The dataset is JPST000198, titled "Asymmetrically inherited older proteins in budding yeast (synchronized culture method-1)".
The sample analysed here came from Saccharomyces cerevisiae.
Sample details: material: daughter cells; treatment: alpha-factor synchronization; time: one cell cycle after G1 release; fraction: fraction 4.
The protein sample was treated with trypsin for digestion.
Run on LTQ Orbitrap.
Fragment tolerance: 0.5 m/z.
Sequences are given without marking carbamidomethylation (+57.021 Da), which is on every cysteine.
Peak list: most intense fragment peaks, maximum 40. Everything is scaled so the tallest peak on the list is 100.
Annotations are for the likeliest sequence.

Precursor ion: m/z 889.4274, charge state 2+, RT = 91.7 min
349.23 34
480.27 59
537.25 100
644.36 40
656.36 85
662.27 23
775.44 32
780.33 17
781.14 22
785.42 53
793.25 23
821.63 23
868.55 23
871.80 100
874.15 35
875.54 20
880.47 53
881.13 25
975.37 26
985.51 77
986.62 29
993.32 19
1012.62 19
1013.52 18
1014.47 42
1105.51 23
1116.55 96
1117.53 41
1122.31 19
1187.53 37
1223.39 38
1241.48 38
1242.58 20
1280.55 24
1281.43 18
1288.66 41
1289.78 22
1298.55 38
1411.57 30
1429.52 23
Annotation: y10 at 1116.55, y6 at 656.36, y9 at 985.51, p-18^2+ at 880.47, y7 at 785.42, y10 13C at 1117.53, y12 at 1288.66, b7-18 at 644.36, y11 at 1187.53, y9 13C at 986.62, b7 at 662.27, b8 at 793.25, y12 13C at 1289.78, y15-18^2+ at 780.33
Best hit: VTSMATAMVTELGMSDK[Label:13C(6)] [0.90]
Mass error: -0.0 ppm; Backbone bonds with an ion: 6 of 16; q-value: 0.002; From protein: Mitochondrial inner membrane m-AAA protease component YTA12 (YTA12, P40341); Position in protein: 693-709; Protein's organism: Saccharomyces cerevisiae; Order not shown by the fragments: V1-A5, V9-T10, L12-K17